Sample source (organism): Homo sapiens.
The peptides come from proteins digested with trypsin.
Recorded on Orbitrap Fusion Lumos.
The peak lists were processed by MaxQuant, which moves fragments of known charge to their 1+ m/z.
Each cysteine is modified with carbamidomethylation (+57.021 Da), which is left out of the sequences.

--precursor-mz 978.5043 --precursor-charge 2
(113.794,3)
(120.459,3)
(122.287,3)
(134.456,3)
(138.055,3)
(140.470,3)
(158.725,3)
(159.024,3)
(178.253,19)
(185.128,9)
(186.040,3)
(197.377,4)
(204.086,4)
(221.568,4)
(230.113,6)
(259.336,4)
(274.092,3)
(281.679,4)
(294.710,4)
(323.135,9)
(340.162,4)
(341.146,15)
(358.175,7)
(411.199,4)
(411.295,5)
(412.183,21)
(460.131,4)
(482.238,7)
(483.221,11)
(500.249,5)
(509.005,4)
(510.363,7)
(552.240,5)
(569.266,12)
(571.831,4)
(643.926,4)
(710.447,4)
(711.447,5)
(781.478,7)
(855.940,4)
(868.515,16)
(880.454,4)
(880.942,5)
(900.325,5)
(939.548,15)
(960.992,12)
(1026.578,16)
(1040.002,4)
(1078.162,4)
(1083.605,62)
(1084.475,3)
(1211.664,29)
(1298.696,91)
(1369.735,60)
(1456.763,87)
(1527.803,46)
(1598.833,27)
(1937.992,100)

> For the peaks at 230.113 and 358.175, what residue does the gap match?
The gap equals 128.062 and corresponds to glutamine (Q), which has a residue mass of 128.059.

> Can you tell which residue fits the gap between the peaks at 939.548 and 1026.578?
The residue mass of serine (S) is 87.032, which matches the gap of 87.030.

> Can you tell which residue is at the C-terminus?
That is arginine (R).

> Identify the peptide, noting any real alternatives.
QTQAASASQGSASAAEVLLR(+10), probability 99%

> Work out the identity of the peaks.
185.13,y1
411.30,y3
510.36,y4
710.45,y6
781.48,y7
868.52,y8
939.55,y9
1026.58,y10
1083.61,y11
1211.66,y12
1298.70,y13
1369.74,y14
1456.76,y15
1527.80,y16
1598.83,y17
230.11,b2
358.18,b3
500.25,b5
340.16,b3-H2O
341.15,b3-NH3
411.20,b4-H2O
412.18,b4-NH3
482.24,b5-H2O
483.22,b5-NH3
569.27,b6-H2O

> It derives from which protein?
BOS complex subunit NCLN (NCLN, Q969V3), residues 158 to 177.